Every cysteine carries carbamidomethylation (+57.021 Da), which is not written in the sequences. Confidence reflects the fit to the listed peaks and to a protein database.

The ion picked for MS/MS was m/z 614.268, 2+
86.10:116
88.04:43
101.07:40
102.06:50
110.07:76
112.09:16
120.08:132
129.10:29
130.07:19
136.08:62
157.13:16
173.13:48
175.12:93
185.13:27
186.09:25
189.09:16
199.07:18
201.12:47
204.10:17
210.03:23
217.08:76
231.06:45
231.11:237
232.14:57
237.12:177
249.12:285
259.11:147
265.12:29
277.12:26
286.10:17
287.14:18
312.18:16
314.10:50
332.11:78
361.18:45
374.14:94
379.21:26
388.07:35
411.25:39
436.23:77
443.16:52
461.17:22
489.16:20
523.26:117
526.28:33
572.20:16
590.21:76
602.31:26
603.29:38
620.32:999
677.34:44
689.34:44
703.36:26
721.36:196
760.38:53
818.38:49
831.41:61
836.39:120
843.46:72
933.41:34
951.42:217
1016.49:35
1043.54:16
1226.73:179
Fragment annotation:
y1	175.12
y2	232.14
y3	379.21
y4	436.23
y5	523.26
y6	620.32
y7	721.36
y7(2+)	361.18
y8	836.39
y9	951.42
b2	277.12
y6-H2O	602.31
y6-NH3	603.29
y7-H2O	703.36
y8-H2O	818.38
y9-H2O	933.41
b2-H2O	259.11
b3-H2O	374.14
b4-H2O	489.16
b5-H2O	590.21
a1	102.06
a2	249.12
internal-DT-CO	189.09
internal-DT-H2O	199.07
internal-DT	217.08
internal-DD	231.06
internal-DDT-H2O	314.10
internal-DDT	332.11
immonium D	88.04
immonium R-NH3	112.09
immonium F	120.08
Top candidate: EFDDTPSGFGR (prob. 0.99)
Monoisotopic mass: 1226.5204 Da | Share of listed intensity explained: 65% | Protein: Transcription termination/antitermination protein NusA (nusA, A0ABY3Z2B0) | Location: 74-84 | Observed mass: 1226.521 Da | Order not shown by the fragments: E1-F2

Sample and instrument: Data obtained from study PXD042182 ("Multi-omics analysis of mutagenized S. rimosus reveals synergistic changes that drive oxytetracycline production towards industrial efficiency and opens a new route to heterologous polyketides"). Source organism: Streptomyces rimosus subsp. rimosus. Sample details: material: cells. Digestion enzyme: trypsin. Run on Q Exactive HF. Where isotope peaks gave a fragment's charge, it was converted to its singly charged m/z.